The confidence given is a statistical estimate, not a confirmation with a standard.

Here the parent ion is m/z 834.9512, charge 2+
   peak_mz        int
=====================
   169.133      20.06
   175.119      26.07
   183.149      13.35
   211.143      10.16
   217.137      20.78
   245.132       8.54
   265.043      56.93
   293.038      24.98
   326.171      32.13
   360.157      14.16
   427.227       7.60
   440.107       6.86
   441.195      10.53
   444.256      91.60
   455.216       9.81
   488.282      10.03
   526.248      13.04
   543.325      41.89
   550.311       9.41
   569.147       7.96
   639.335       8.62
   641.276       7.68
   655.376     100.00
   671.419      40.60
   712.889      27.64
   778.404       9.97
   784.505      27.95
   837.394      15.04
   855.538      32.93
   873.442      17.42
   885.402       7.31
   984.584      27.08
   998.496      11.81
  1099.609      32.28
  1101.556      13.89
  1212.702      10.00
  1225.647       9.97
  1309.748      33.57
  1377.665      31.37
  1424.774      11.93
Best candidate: LMDPLDEALKVPATR, high
Molecular formula: C73H125N19O23S | Monoisotopic mass: 1667.8916 Da | Mass error: -2.3 ppm | Explained intensity: 75% | Order taken from the database: P12-T14
Matched peaks: y1 175.119; PL-CO internal 183.149; PL internal 211.143; a2 217.137; b2 245.132; DPL internal 326.171; b3 360.157; y4-NH3 427.227; DPLD internal 441.195; y4 444.256; PLDE internal 455.216; PLDEA internal 526.248; y5 543.325; y10++ 550.311; PLDEAL internal 639.335; y12++ 655.376; y6 671.419; y13++ 712.889; y14++ 778.404; y7 784.505; y8 855.538; b8 885.402; y9 984.584; y10 1099.609; y11 1212.702; b11 1225.647; y12 1309.748; y13 1424.774

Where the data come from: Organisms in this study: Alteromonas macleodii and Ruegeria pomeroyi DSS-3. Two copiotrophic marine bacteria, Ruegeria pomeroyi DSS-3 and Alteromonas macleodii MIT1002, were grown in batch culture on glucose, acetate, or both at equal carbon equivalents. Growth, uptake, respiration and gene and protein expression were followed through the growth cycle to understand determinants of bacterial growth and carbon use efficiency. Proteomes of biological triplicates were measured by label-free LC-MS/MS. Recorded for this sample: strain: DSS-3; material: cells; medium: acetate. Enzyme: trypsin. The instrument used was Orbitrap Fusion.